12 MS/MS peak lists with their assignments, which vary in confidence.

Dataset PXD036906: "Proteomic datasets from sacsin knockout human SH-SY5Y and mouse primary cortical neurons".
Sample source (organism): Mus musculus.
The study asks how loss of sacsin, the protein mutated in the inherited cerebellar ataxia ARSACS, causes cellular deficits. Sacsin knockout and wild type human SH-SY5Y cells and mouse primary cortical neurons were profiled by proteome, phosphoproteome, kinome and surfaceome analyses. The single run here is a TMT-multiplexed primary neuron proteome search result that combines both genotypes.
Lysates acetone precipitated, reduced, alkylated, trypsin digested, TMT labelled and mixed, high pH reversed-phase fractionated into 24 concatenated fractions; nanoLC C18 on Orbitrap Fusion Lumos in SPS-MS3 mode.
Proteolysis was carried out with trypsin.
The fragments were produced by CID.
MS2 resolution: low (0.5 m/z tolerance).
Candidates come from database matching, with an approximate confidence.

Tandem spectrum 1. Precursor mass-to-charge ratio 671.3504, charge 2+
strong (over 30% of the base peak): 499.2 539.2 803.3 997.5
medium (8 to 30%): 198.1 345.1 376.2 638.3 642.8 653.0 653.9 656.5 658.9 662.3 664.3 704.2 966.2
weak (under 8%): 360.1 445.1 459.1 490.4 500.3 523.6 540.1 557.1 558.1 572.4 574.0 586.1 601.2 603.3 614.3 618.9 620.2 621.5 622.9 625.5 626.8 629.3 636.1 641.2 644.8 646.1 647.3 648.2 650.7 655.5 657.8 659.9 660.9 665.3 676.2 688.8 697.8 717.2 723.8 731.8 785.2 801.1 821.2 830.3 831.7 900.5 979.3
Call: no reliable match
Measured neutral mass: 1340.686 Da

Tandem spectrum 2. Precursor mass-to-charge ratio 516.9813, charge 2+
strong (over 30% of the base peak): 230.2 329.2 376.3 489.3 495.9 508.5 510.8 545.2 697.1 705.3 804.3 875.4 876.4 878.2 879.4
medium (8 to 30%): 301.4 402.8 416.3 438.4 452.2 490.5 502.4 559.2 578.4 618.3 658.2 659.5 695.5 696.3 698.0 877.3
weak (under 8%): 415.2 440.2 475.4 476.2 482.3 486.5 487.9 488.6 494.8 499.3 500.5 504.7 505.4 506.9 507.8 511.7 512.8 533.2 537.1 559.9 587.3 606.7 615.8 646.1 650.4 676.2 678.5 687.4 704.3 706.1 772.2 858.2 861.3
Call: unassigned
Measured neutral mass: 1031.948 Da

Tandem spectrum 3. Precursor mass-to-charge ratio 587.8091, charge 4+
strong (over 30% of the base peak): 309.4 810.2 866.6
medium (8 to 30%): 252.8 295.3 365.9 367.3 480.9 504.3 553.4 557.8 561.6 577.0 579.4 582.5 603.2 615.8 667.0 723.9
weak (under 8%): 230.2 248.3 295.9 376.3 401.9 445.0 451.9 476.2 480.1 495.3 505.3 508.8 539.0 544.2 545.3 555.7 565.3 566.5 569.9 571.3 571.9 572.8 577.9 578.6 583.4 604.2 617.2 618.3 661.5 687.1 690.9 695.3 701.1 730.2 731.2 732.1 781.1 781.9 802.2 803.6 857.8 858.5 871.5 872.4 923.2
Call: [TMT6plex]-LHHNQTLEYNVS[Phospho]VQK[TMT6plex]
Probability: 45%
Other possibilities: [TMT6plex]-LHHNQTLEY[Phospho]NVSVQK[TMT6plex] [25%]
The site of the modification is ambiguous.
Measured neutral mass: 2347.207 Da
Peaks accounted for for the first candidate: 376.3: y1 | 504.3: y2 | 252.8: y2²⁺ | 603.2: y3 | 866.6: y12²⁺ | 309.4: b3²⁺ | 480.9: b6²⁺ | 615.8: b13³⁺ | 505.3: y2 iso1 | 604.2: y3 iso1

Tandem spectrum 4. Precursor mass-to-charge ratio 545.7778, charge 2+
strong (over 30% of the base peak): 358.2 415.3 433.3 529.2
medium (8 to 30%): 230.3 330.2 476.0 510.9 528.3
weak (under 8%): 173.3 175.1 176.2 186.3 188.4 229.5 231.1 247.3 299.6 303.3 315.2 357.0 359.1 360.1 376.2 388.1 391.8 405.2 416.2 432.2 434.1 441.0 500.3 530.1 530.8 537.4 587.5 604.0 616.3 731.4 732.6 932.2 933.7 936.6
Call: [TMT6plex]-WAEDGQR
Probability: 85%
Explained intensity: 7% | Bond coverage: 4 of 6 | Measured neutral mass: 1089.541 Da
Peaks accounted for: 175.1: y1 | 360.1: y3 | 416.2: b1 | 616.3: b3 | 731.4: b4 | 388.1: a1 | 732.6: b4 iso1

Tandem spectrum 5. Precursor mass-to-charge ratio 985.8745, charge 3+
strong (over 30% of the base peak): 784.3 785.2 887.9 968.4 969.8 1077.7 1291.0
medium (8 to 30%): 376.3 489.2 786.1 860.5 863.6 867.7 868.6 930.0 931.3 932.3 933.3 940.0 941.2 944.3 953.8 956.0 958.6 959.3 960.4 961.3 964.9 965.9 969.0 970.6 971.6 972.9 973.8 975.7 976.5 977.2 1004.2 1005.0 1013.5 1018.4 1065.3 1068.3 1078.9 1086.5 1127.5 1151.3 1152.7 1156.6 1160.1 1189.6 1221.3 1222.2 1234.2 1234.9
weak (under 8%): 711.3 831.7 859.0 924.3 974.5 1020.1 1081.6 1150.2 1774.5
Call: not identified
Measured neutral mass: 2954.602 Da

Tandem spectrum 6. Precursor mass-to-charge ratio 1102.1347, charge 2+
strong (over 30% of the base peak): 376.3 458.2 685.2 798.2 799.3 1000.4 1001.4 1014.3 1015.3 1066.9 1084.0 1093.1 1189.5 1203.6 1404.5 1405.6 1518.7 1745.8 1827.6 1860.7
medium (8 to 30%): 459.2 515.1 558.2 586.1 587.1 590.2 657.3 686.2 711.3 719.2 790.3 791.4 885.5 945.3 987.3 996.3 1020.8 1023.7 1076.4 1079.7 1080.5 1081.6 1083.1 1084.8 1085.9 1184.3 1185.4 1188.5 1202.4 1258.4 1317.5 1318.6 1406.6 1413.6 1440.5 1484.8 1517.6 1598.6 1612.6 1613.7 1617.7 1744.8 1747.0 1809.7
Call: unidentified
Measured neutral mass: 2202.255 Da

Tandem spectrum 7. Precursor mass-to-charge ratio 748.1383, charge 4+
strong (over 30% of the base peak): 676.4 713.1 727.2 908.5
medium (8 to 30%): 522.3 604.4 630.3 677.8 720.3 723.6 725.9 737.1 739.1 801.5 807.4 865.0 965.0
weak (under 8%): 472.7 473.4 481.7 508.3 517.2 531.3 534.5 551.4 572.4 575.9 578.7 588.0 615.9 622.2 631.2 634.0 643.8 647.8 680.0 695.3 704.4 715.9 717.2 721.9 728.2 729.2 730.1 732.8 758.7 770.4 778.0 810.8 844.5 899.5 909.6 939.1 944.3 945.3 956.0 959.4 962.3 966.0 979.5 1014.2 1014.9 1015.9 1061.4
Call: not identified
Measured neutral mass: 2988.524 Da

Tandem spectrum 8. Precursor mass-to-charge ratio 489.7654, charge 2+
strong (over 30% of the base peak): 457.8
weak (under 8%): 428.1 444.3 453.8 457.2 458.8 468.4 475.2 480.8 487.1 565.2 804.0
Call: not identified
Measured neutral mass: 977.516 Da

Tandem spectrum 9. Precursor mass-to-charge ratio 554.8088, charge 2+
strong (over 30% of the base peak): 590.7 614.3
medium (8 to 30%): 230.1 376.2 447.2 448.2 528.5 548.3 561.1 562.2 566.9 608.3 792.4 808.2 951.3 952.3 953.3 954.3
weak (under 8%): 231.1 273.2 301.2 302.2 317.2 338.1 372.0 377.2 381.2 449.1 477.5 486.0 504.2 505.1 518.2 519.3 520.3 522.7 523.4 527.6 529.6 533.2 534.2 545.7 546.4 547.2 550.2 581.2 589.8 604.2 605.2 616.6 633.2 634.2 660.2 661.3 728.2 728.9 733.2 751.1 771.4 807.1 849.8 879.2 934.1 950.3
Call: not identified
Measured neutral mass: 1107.603 Da

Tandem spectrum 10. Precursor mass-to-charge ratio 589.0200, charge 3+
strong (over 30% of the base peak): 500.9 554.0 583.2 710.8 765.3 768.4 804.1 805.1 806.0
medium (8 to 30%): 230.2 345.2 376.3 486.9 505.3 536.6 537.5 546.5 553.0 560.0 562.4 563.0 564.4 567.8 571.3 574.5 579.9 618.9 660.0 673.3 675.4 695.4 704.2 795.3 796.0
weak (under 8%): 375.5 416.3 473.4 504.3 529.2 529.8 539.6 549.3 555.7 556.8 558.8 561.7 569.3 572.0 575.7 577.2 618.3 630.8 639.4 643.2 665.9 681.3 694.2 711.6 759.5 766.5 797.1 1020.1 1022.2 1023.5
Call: [TMT6plex]-DAINK[TMT6plex]PYEK[TMT6plex]
Probability: 98%
Explained intensity: 36% | Bond coverage: 8 of 8 | Measured neutral mass: 1764.038 Da
Peaks accounted for: 376.3: y1 | 505.3: y2 | 765.3: y4 | 618.9: y6²⁺ | 675.4: y7²⁺ | 710.8: y8²⁺ | 345.2: b1 | 416.3: b2 | 529.2: b3 | 643.2: b4 | 500.9: b5²⁺ | 549.3: b6²⁺ | 630.8: b7²⁺ | 695.4: b8²⁺ | 553.0: y5-H2O²⁺ | 583.2: p-H2O³⁺ | 766.5: y4 iso1

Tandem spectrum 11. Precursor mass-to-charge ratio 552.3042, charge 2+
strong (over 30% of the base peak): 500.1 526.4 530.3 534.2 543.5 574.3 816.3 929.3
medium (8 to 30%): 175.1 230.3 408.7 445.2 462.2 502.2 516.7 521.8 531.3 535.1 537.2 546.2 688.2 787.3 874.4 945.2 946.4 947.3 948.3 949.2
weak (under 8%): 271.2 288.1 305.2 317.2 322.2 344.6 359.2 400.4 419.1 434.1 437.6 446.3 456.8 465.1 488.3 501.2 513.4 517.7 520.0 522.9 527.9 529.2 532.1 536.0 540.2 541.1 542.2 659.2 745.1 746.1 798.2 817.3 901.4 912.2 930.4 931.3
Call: [TMT6plex]-SQENQLR
Probability: 85%
Explained intensity: 46% | Bond coverage: 6 of 6 | Measured neutral mass: 1102.594 Da
Peaks accounted for: 175.1: y1 | 288.1: y2 | 530.3: y4 | 659.2: y5 | 787.3: y6 | 317.2: b1 | 445.2: b2 | 574.3: b3 | 688.2: b4 | 816.3: b5 | 929.3: b6 | 271.2: y2-NH3 | 798.2: b5-H2O | 546.2: a3 | 543.5: p-H2O²⁺ | 446.3: b2 iso1 | 531.3: y4 iso1 | 817.3: b5 iso1 | 930.4: b6 iso1

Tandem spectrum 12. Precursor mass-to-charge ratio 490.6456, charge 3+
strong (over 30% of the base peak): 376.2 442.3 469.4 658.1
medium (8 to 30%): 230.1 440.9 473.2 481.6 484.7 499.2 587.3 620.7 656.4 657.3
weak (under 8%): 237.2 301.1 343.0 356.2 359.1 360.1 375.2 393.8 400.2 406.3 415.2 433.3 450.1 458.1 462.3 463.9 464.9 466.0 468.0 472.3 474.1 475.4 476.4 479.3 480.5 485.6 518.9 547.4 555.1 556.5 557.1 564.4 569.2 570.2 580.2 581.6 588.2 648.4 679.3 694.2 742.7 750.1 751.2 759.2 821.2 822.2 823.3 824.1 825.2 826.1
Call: [TMT6plex]-IVLRGDNPK[TMT6plex]
Probability: 75%
Measured neutral mass: 1468.915 Da
Peaks accounted for: 376.2: y1 | 473.2: y2 | 587.3: y3 | 499.2: b7²⁺ | 442.3: b2 or b6²⁺ | 484.7: p-H2O³⁺ | 474.1: y2 iso1 | 588.2: y3 iso1